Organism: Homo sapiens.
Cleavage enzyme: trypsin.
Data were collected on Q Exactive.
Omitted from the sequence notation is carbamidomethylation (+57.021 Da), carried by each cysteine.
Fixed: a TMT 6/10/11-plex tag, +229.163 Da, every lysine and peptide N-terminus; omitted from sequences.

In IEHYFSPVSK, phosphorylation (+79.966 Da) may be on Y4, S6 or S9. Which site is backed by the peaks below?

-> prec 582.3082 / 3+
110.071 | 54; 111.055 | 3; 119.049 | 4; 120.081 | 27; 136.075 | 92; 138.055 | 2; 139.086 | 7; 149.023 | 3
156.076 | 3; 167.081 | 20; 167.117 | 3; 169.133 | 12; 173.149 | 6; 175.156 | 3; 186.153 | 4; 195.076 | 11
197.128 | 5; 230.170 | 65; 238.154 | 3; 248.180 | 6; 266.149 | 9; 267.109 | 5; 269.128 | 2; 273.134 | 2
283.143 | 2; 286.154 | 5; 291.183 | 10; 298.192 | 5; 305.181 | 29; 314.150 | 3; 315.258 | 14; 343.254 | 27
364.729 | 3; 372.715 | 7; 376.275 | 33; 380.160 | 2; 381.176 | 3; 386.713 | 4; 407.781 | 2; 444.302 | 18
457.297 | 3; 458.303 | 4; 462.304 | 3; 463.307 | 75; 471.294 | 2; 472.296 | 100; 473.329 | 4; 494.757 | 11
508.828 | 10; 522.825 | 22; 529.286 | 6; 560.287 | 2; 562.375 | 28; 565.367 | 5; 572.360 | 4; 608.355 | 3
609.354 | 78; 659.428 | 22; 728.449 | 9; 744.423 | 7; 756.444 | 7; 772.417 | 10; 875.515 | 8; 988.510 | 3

S6 is the site: IEHYFS[Phospho]PVSK. The modification must be on S6, not on Y4, to fit b4^2 at 386.713 and b4 at 772.417. S6 accounts for y2 at 463.307, y3 at 562.375 and y4 at 659.428, which S9 cannot do.

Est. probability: 0.99
Fragment annotation: {"376.275": "y1", "463.307": "y2", "562.375": "y3", "659.428": "y4", "343.254": "b1", "472.296": "b2", "609.354": "b3", "305.181": "b3^2", "772.417": "b4", "386.713": "b4^2", "728.449": "y5-98", "364.729": "y5-98^2", "875.515": "y6-98", "988.510": "b6-98", "494.757": "b6-98^2", "315.258": "a1", "444.302": "a2", "744.423": "a4", "169.133": "internal PV-28", "197.128": "internal PV", "267.109": "internal EH", "110.071": "immonium H", "120.081": "immonium F", "136.075": "immonium Y", "230.170": "cleaved tag"}